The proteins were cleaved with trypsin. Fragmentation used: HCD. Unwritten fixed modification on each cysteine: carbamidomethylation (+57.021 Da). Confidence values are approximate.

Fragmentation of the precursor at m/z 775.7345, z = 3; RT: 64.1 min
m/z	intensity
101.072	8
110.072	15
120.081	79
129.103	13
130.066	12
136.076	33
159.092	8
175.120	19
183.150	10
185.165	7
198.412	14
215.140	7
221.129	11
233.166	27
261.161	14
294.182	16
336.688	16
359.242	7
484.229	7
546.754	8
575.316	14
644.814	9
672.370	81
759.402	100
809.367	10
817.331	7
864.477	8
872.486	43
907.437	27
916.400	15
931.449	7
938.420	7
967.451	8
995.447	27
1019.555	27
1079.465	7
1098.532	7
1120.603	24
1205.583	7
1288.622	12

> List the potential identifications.
FLTYHM[+15.9949]WPLTFLSPSELAR
Confidence: 0.99

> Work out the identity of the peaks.
175.120 -> y1+ +R, 359.242 -> y3+ +LA, 575.316 -> y5+ +SE, 672.370 -> y6+ +P, 336.688 -> y6++, 759.402 -> y7+ +S, 872.486 -> y8+ +L, 1019.555 -> y9+ +F, 1120.603 -> y10+ +T, 261.161 -> b2+ +FL, 809.367 -> b6+, 995.447 -> b7+ +W, 546.754 -> b8++ +P, 1205.583 -> b9+ +L, 931.449 -> b7-CH4SO+, 1288.622 -> b10-H2O+, 644.814 -> b10-H2O++, 233.166 -> a2+, 967.451 -> a7+, 215.140 -> int. LT, 110.072 -> imm. H, 120.081 -> imm. F, 136.076 -> imm. Y, 159.092 -> imm. W

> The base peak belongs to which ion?
The peak at m/z 759.402 is assigned to y7+, which represents the last 7 residues (SPSELAR), charge 1+.

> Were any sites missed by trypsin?
Missed sites: 0.